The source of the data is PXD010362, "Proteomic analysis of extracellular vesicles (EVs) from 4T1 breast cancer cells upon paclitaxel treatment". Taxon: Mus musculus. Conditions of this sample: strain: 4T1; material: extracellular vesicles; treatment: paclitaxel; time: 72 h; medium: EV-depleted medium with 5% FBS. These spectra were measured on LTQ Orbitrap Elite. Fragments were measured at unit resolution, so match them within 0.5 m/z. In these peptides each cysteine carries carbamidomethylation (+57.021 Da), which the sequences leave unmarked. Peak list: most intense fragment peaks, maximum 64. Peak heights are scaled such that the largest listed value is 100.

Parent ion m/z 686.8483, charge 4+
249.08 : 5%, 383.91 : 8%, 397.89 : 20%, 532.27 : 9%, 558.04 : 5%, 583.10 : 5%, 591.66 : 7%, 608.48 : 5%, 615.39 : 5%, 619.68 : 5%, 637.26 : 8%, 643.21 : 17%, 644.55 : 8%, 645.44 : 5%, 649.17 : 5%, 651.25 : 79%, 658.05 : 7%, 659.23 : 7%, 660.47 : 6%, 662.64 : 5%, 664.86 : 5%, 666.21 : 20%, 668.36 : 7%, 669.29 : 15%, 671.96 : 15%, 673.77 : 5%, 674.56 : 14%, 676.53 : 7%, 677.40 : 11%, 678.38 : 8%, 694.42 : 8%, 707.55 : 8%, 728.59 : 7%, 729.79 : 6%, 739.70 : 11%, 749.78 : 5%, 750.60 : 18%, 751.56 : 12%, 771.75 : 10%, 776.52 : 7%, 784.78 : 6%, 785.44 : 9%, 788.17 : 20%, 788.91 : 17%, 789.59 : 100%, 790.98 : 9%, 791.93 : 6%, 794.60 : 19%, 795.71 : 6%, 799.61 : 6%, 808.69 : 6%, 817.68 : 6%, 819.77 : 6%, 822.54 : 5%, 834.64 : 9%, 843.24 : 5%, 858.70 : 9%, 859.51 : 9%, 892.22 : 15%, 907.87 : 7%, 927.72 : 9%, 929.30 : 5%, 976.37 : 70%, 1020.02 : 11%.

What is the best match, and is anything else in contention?
LRLPQVSPADSGDYVCRVESDVGPK
Certainty: 0.99
Next best: none

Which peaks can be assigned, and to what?
y16++: 892.22
y17++: 927.72
y18++: 976.37
y18+++: 651.25
y22+++: 788.17
b5: 608.48
b6: 707.55
b7: 794.60
b7++: 397.89
b13++: 669.29
b14++: 750.60
y14++ or b15-H2O++: 790.98
y15++ or b23+++: 834.64
b7 isotope: 795.71

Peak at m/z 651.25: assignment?
The signal at m/z 651.25 is annotated y18+++: the last 18 residues (PADSGDYVCRVESDVGPK), charge 3+.